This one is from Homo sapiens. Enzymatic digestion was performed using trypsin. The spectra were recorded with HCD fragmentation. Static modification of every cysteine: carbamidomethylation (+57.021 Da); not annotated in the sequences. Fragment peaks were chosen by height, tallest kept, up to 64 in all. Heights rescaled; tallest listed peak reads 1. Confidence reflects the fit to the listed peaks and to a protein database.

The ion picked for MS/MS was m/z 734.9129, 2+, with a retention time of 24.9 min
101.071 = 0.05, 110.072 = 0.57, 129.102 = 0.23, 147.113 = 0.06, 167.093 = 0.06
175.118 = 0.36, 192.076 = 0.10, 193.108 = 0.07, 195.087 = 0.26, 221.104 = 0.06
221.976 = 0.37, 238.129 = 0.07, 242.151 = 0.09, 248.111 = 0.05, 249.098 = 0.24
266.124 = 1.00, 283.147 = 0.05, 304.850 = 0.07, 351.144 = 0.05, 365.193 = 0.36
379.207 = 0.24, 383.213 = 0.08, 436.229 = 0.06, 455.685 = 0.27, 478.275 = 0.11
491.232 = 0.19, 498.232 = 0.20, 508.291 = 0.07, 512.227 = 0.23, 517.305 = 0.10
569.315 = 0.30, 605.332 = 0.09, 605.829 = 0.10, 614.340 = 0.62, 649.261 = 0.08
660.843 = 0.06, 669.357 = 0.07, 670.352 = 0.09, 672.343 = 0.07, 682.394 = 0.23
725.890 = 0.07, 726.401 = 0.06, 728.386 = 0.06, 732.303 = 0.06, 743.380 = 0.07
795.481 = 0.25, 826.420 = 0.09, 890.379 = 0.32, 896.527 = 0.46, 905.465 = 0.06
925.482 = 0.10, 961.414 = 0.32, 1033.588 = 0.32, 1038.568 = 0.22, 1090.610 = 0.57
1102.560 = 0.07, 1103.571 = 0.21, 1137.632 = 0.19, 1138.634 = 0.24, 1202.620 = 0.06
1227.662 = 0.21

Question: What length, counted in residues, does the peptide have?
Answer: The peptide has 13 residues.

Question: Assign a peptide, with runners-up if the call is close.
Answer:
  IQHGHTIISVAHR: 99%

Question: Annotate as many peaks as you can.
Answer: 101.071 = immonium Q; 110.072 = immonium H; 167.093 = int HG-CO; 175.118 = y1+; 195.087 = int HG; 238.129 = int QH-CO; 242.151 = b2+; 266.124 = int QH; 379.207 = b3+; 383.213 = y3+; 436.229 = b4+; 508.291 = y9-H2O++; 569.315 = y5+; 605.332 = y11-H2O++; 605.829 = y11-NH3++; 614.340 = y11++; 669.357 = y12-H2O++; 682.394 = y6+; 726.401 = prec-NH3++; 795.481 = y7+; 896.527 = y8+; 1033.588 = y9+; 1090.610 = y10+; 1227.662 = y11+

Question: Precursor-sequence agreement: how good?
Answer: Error in ppm: +3.7 (calculated m/z 734.9102).

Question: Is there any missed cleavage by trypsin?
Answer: None were missed.

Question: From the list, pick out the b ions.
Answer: b2, b3 and b4.